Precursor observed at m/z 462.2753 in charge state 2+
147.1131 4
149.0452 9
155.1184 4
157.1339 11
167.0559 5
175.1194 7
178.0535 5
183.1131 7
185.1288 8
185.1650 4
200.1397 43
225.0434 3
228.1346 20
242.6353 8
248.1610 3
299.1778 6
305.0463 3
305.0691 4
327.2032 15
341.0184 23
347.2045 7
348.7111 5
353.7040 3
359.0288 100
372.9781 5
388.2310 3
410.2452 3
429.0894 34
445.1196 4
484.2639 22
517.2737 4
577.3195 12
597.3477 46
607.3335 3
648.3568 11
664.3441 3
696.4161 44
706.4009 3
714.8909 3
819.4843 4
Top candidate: NLVLHTAR (99%)
PTMs: none
Error: +1.3 ppm
Explained intensity: 43%
Bonds covered: 5 of 7
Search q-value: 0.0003
Protein: Basement membrane-specific heparan sulfate proteoglycan core protein (Hspg2, Q05793)
Residues: 3674-3681
Protein's organism: Mus musculus
Order taken from the database: N1-L2, T6-A7
Fragment matches: y5 = 597.3477 | y6 = 696.4161 | a2 = 200.1397 | y4 = 484.2639 | b2 = 228.1346 | b3 = 327.2032 | y4^2 = 242.6353 | y3 = 347.2045 | y1 = 175.1194 | y5^2 = 299.1778 | y6^2 = 348.7111

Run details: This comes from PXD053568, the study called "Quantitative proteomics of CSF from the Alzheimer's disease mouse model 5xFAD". Source species: Mus musculus. Recorded for this sample: material: cerebrospinal fluid. Proteins were digested with trypsin. Instrument: Q Exactive HF; fragmentation: HCD.